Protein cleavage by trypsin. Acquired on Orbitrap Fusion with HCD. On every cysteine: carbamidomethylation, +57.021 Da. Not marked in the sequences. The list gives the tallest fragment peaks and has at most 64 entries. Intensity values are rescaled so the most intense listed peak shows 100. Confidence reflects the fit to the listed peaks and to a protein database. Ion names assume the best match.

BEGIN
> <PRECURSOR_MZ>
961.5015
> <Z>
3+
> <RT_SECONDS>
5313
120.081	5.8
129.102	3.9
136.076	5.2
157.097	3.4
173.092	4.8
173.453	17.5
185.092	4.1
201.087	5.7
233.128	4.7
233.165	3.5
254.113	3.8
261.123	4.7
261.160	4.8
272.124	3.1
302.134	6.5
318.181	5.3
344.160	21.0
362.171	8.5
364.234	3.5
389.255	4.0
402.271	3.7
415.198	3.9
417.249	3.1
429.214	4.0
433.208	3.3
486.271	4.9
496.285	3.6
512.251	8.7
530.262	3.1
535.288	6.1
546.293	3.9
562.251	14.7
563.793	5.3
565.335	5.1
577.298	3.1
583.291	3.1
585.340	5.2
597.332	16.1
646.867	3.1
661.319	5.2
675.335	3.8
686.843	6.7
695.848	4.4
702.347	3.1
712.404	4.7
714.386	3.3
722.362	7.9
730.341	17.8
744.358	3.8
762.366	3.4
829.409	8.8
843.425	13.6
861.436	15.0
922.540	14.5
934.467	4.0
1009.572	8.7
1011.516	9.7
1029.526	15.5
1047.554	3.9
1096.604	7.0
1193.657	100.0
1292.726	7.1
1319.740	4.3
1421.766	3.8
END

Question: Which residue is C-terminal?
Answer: Lysine (K)

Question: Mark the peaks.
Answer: y4 (402.27) | y5 (565.34) | y6 (712.40) | y8 (922.54) | y9 (1009.57) | y10 (1096.60) | y11 (1193.66) | y11^2 (597.33) | y12 (1292.73) | y12^2 (646.87) | y13 (1421.77) | b2 (261.16) | b3 (318.18) | b4 (417.25) | b5 (546.29) | b6 (675.34) | b7 (762.37) | b8 (861.44) | b10 (1029.53) | y1-H2O (129.10) | y9-H2O^2 (496.29) | b7-H2O (744.36) | b8-H2O (843.43) | a2 (233.17) | a4 (389.26) | internal GV (157.10) | internal TA (173.09) | internal PS (185.09) | internal AE (201.09) | internal PY-CO (233.13) | internal PSS-H2O (254.11) | internal PY (261.12) | internal PSS (272.12) | internal TAE (302.13) | internal PYT-H2O (344.16) | internal PYT (362.17) | internal PAPY (429.21) | internal APYT (433.21) | internal PAPYT (530.26) | internal PYTAE (562.25) | internal PYTAEV (661.32) | Imm-F (120.08) | Imm-Y (136.08)

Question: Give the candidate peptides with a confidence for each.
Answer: FLGVEESVPAPYTAEVPSSPLFYAALK (99%)

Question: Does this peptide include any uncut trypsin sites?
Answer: None were missed.

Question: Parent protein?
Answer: Na+/H+ or K+/H+ antiporter (SMUL_2829, A0AA86E3Q6, Sulfurospirillum multivorans), residues 392 to 418.